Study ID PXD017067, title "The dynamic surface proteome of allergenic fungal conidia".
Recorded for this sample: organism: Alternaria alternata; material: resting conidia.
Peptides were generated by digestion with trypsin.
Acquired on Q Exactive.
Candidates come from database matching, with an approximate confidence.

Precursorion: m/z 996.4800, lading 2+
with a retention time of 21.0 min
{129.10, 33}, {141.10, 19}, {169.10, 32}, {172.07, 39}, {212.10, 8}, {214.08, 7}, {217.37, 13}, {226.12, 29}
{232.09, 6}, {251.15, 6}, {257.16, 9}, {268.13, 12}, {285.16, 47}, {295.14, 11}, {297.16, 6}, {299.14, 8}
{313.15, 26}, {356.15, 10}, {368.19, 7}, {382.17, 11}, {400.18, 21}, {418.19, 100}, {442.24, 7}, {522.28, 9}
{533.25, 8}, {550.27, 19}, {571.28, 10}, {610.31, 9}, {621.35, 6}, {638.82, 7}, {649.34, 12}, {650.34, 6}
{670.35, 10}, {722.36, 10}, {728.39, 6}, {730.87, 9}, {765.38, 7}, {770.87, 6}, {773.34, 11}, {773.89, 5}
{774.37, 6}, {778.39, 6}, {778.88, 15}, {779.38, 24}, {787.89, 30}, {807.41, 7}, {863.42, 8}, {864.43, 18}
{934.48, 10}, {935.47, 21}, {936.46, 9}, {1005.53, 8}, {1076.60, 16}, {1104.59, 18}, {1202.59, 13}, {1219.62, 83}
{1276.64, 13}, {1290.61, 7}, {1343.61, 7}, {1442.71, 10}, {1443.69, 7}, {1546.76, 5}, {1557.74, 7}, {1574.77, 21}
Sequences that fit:
#1 NGIAGHVERAVDGPSNPAGSS	99%
Formula: C81H130N28O31
Calculated monoisotopic mass: 1990.9457 Da
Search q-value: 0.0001
Precursor neutral mass: 1990.945 Da
Assignments:
- 418.19: y5
- 773.34: y9
- 1343.61: y14
- 172.07: b2
- 285.16: b3
- 550.27: b6
- 649.34: b7
- 778.39: b8
- 934.48: b9
- 1104.59: b11
- 1219.62: b12
- 610.31: b12++
- 1276.64: b13
- 638.82: b13++
- 730.87: b15++
- 1574.77: b16
- 787.89: b16++
- 232.09: y3-H2O
- 400.18: y5-H2O
- 268.13: b3-NH3
- 533.25: b6-NH3
- 1202.59: b12-NH3
- 1443.69: b15-NH3
- 1557.74: b16-NH3
- 778.88: b16-H2O++
- 779.38: b16-NH3++
- 863.42: b18-NH3++
- 257.16: a3
- 522.28: a6
- 621.35: a7
- 1076.60: a11
- 1546.76: a16
- 141.10: int(PA-CO)
- 169.10: int(PA)
- 212.10: int(NP)
- 226.12: int(PAG)
- 299.14: int(PSN)
- 313.15: int(PAGS)
- 442.24: int(RAVD)